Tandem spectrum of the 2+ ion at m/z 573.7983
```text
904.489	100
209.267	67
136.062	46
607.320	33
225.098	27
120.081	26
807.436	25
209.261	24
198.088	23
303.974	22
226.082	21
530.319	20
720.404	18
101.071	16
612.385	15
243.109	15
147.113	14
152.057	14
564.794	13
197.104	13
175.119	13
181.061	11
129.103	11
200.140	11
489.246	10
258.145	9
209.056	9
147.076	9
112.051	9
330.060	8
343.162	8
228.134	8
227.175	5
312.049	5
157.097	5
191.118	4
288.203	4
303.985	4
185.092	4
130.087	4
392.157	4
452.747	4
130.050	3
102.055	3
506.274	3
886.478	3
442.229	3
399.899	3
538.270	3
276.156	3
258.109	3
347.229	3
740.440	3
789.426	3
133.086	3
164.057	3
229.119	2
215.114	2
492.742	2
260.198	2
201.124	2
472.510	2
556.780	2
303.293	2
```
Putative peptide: QNPSITW[Dioxidation]IR (90%)
Mods: dioxidation on W7 | Molecular formula: C50H79N15O16 | Theoretical neutral mass: 1145.5829 Da | Backbone bonds with an ion: 7 of 8 | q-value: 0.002
Peak labels: {"a1": 101.071, "int(PS-CO)": 157.097, "y1": 175.119, "int(PS)": 185.092, "int(SI)": 201.124, "a2": 215.114, "b2-H2O": 225.098, "b2-NH3": 226.082, "b2": 243.109, "y2": 288.203, "y7++": 452.747, "y3-NH3": 489.246, "y3": 506.274, "parent-H2O++": 564.794, "y4": 607.320, "y5": 720.404, "y6-H2O": 789.426, "y6": 807.436, "y7-H2O": 886.478, "y7": 904.489}

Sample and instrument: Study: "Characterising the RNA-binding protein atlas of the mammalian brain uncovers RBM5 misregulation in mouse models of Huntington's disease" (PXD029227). The sample was obtained from Mus musculus. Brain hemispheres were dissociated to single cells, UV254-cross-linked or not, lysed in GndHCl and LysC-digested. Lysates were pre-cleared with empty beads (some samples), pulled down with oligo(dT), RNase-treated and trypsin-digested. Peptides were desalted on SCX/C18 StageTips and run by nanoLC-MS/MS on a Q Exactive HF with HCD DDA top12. The sample: material: brain hemisphere dissociated cells; genotype: wild type (R6/2 littermate); treatment: not cross-linked; extract: oligo(dT) pull-down of RNA-bound peptides; method: Q Exactive HF, C18 nanoLC, DDA. Enzyme: trypsin. Fragmentation was carried out by HCD.